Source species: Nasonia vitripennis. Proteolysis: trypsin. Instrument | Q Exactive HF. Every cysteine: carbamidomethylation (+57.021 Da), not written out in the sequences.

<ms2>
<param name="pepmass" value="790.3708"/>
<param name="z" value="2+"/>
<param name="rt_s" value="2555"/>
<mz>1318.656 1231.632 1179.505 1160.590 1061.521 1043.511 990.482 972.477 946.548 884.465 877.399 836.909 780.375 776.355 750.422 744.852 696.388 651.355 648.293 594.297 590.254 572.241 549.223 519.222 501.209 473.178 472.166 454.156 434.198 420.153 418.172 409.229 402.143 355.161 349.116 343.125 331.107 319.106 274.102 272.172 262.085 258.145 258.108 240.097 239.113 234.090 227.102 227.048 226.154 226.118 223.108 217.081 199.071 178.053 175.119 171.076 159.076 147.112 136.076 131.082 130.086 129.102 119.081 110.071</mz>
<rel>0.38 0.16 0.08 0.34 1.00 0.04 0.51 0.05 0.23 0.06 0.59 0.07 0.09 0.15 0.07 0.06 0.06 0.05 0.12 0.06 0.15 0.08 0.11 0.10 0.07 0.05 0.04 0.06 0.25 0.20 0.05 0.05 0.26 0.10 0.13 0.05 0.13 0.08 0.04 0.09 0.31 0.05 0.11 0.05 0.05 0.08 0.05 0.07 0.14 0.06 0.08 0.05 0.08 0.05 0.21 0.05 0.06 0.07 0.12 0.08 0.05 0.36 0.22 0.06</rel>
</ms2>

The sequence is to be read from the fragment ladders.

Given a precursor m/z of 790.3708 and a charge of 2+, the neutral mass equals 1578.727 Da.

y-ion ladder, read starting at the C-terminus, from H2O plus a proton (19.018):
y1 175.119: +156.101 = R
y? 434.198: +259.079 = a gap, left open
y? 549.223: +115.025 = D
y? 648.293: +99.070 = V
y? 776.355: +128.062 = Q
y? 877.399: +101.044 = T
y? 990.482: +113.083 = L/I
y? 1061.521: +71.039 = A
y? 1160.590: +99.069 = V
y? 1231.632: +71.042 = A
y? 1318.656: +87.024 = S
Taking the last y ion from MH+ leaves 261.08 = a mass that would fit C(+57.02) + T, or M(+15.99) + N

b series, reading in from the N-terminus, initial value a proton (1.007):
b2 262.085: +261.078 = a mass that would fit C(+57.02) + T, or M(+15.99) + N
b3 349.116: +87.031 = S
b4 420.153: +71.037 = A
b5 519.222: +99.069 = V
b6 590.254: +71.032 = A

Combined: {261.078}SAVALTQVD{259.079}R. These steps give only the mass of each gap. Any L could be I.

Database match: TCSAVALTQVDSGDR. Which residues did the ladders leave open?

261.078 = TC[+57.0215] (calculated 261.078)
259.079 = SGD (calculated 259.080)
Peptide mass: 1578.731 Da (calculated).

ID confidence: confident, 99%
Ions assigned: 131.082 -> int. SA-CO; 159.076 -> int. SA; 175.119 -> y(1); 234.090 -> a(2); 258.145 -> int. SAV; 262.085 -> b(2); 319.106 -> int. CSA; 331.107 -> b(3)-H2O; 349.116 -> b(3); 402.143 -> b(4)-H2O; 418.172 -> int. CSAV; 420.153 -> b(4); 434.198 -> y(4); 501.209 -> b(5)-H2O; 519.222 -> b(5); 549.223 -> y(5); 590.254 -> b(6); 648.293 -> y(6); 776.355 -> y(7); 877.399 -> y(8); 972.477 -> y(9)-H2O; 990.482 -> y(9); 1043.511 -> y(10)-H2O; 1061.521 -> y(10); 1160.590 -> y(11); 1231.632 -> y(12); 1318.656 -> y(13)